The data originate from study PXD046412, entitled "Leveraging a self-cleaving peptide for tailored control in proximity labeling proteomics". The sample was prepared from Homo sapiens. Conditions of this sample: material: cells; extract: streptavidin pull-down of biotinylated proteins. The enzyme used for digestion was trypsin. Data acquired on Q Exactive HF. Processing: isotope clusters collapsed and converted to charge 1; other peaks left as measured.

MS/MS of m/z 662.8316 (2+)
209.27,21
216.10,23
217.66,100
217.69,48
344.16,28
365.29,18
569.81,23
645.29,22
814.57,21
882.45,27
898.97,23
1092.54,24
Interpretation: SQQVAAAAHEANK
Match confidence: 90%
Competing matches: none
Elemental formula: C54H89N19O20 | Theoretical neutral mass: 1323.6531 Da | Backbone bonds with an ion: 3 of 12 | From protein: Nucleosome-remodeling factor subunit BPTF (BPTF, Q12830) | Taxon: Homo sapiens | Order not fixed by the main ion series: S1-Q2, A5-K13
Matched peaks: {"882.45": "y9", "216.10": "b2 +SQ", "344.16": "b3 +Q", "1092.54": "y11-NH3"}